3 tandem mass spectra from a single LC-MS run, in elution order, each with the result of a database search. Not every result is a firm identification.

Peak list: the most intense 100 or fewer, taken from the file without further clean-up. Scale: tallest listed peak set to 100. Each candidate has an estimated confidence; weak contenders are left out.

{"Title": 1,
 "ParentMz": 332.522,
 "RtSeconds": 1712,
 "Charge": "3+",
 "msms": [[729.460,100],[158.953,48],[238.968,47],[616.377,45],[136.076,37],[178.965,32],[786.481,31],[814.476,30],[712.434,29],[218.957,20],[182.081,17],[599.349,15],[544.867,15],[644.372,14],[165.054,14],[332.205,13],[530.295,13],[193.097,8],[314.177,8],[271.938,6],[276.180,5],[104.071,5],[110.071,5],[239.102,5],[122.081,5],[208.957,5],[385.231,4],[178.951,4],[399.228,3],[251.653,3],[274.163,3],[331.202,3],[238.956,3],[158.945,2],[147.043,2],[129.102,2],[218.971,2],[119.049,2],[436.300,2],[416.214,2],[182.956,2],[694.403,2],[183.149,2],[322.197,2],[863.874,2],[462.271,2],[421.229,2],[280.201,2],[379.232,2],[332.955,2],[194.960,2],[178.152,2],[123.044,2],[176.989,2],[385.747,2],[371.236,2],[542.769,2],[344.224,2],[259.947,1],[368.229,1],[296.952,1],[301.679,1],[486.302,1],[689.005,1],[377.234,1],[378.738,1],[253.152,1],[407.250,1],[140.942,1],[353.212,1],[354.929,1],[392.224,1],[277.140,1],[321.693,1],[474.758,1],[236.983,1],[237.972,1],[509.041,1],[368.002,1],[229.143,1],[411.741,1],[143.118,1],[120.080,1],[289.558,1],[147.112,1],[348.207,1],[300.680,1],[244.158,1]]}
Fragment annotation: -
Candidate sequences: no confident match

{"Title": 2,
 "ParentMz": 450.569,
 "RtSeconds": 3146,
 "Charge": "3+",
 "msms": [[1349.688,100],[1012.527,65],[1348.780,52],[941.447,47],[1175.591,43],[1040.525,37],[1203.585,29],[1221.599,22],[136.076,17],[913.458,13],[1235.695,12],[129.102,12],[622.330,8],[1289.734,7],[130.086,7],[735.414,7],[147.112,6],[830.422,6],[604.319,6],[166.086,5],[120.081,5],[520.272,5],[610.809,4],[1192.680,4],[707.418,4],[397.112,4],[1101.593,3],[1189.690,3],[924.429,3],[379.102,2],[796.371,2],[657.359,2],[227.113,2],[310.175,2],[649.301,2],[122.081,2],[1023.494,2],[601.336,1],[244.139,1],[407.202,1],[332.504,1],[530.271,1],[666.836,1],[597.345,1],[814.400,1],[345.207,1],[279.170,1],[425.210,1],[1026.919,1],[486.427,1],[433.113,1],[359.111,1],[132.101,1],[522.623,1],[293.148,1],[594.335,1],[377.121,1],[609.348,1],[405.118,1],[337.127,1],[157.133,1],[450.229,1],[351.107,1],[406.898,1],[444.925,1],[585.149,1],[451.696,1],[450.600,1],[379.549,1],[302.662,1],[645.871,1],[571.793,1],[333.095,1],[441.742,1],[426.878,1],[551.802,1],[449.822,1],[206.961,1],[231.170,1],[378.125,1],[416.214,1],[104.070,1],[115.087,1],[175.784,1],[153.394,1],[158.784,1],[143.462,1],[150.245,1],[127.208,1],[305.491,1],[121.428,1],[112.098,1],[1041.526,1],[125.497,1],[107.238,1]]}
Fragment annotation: -
Candidate sequences: no peptide assigned

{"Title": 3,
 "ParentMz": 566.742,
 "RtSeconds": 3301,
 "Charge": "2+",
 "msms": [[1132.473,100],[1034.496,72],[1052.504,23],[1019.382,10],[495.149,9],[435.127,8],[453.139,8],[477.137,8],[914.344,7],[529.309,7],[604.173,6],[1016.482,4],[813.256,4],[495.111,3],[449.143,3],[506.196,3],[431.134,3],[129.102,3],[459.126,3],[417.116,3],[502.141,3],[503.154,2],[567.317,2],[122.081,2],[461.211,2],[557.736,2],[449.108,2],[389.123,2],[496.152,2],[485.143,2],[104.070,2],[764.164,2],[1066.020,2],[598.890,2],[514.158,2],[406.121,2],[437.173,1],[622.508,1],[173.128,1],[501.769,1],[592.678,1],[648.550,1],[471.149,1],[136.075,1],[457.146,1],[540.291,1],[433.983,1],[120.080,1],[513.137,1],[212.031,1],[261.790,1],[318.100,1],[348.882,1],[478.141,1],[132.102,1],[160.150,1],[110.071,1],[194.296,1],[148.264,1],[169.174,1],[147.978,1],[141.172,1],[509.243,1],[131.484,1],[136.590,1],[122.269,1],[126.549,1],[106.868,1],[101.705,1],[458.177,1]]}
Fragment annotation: -
Candidate sequences: not identified

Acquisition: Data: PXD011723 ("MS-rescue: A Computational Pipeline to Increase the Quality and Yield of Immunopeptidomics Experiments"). The sample material stems from Homo sapiens. Immunopeptidomics of the Jurkat T-cell leukemia line, in which HLA class I peptides were isolated after cell lysis with different detergents at concentrations above or below their critical micelle concentration. The data serve to test a computational pipeline that refines peptide-spectrum assignment using the HLA allele binding specificities of the cell line. Detergent lysis, W6/32 anti-HLA class I immunoprecipitation, acid elution, reversed-phase prefractionation pooled into two fractions (odd/even), nano-UPLC-MS/MS on Orbitrap Fusion Lumos, unspecific cleavage, label-free. Sample preparation did not include digestion with a protease. Measured on Orbitrap Fusion Lumos.